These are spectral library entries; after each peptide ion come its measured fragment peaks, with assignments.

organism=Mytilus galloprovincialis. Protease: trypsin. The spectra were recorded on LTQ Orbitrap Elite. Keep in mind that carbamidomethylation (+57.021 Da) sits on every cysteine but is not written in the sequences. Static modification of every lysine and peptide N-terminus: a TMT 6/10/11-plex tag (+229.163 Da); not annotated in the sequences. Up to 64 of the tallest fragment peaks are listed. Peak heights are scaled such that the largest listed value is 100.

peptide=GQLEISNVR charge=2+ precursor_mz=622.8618
102.055 3 E immonium
110.071 4
136.075 2
158.092 4 y1-NH3
175.119 23 y1
175.156 2
186.123 3
186.153 3
188.159 5
197.128 2
202.082 3
214.118 2
215.139 2
230.170 29 cleaved tag
243.134 2
253.242 53
255.249 4
257.160 4 y2-NH3
257.255 71
259.196 2 a1
259.262 5
259.274 70
274.187 3 y2
287.191 5 b1
371.205 5 y3-NH3
376.276 7
387.255 5 a2
388.231 3 y3
415.250 15 b2
458.235 2 y4-NH3
475.261 5 y4
500.249 2
500.340 4 a3
512.809 2
528.334 17 b3
585.337 2
588.347 10 y5
599.295 2
629.378 6 a4
656.367 3
657.376 42 b4
717.390 4 y6
742.467 7 a5
770.461 13 b5
830.472 7 y7
839.481 7 b6-H2O
857.493 12 b6
868.547 2
939.894 2
943.539 3 a7
946.727 2
953.528 2 b7-H2O
954.508 2 b7-NH3
958.527 4 y8
971.535 15 b7
1015.553 14
1069.564 4
1070.565 17
1072.569 4
1086.588 18
1087.590 100
1089.593 21
1179.415 2
1244.714 16 parent
Est. probability: 99%